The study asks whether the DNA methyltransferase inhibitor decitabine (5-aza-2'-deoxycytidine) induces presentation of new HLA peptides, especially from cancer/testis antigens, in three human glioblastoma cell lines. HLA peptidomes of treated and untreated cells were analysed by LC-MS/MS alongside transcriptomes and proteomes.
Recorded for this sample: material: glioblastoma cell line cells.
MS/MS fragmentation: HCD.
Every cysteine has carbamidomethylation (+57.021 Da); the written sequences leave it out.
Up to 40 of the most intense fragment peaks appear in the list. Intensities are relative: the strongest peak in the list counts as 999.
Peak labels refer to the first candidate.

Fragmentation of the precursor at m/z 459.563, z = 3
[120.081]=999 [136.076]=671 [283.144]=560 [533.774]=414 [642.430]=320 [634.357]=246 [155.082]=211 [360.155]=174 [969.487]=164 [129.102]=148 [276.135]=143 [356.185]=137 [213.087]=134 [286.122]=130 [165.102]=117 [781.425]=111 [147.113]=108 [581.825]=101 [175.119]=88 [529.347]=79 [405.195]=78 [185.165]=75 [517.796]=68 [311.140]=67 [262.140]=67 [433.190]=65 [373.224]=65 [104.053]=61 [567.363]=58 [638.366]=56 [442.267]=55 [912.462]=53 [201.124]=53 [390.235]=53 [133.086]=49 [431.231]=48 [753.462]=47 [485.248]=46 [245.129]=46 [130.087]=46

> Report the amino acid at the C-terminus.
It is lysine (K).

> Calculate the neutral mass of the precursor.
The value is 1375.667 Da, the product of (m/z − 1.00728) and 3.

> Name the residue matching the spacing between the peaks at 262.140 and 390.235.
The gap is 128.095, which matches lysine (K), residue mass 128.095.

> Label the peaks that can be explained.
147.113 = y1 +K | 262.140 = y2 +D | 390.235 = y3 +K | 634.357 = y5 +PF | 781.425 = y6 +F | 912.462 = y7 +M | 969.487 = y8 +G | 485.248 = y8++ | 533.774 = y9++ +P | 356.185 = y9+++ | 311.140 = b2 +YF | 129.102 = y1-H2O | 130.087 = y1-NH3 | 283.144 = a2 | 155.082 = int(PG) | 245.129 = int(FP) | 286.122 = int(PGM) | 373.224 = int(PFK) | 433.190 = int(FPGM) | 104.053 = imm(M) | 120.081 = imm(F) | 136.076 = imm(Y)

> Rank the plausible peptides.
#1 YFPGMFPFKDK (near certain, 99%)